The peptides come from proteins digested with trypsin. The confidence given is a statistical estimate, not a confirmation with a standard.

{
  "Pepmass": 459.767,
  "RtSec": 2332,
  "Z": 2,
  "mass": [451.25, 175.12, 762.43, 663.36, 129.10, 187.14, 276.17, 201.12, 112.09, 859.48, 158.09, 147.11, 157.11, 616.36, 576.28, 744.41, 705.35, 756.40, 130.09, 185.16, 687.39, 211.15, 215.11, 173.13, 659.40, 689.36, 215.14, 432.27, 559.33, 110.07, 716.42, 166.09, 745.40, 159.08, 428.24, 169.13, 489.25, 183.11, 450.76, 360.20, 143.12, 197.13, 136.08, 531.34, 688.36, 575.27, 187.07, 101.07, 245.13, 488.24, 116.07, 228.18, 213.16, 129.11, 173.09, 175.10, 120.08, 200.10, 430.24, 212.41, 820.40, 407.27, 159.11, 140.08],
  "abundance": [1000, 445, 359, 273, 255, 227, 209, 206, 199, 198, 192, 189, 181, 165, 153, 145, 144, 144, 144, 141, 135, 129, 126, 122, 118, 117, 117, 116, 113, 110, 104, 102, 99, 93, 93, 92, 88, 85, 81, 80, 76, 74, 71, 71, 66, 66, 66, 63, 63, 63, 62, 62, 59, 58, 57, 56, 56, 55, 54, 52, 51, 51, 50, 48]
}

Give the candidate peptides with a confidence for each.
* RVGFVGAGR	0.99

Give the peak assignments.
175.12 (y1); 360.20 (y4); 663.36 (y7); 762.43 (y8); 559.33 (b5); 616.36 (b6); 687.39 (b7); 744.41 (b8); 157.11 (y1-H2O); 158.09 (y1-NH3); 215.11 (y2-NH3); 745.40 (y8-NH3); 129.11 (a1); 228.18 (a2); 531.34 (a5); 659.40 (a7); 716.42 (a8); 450.76 (p-H2O++); 451.25 (p-NH3++); 112.09 (imm(R-NH3)); 120.08 (imm(F))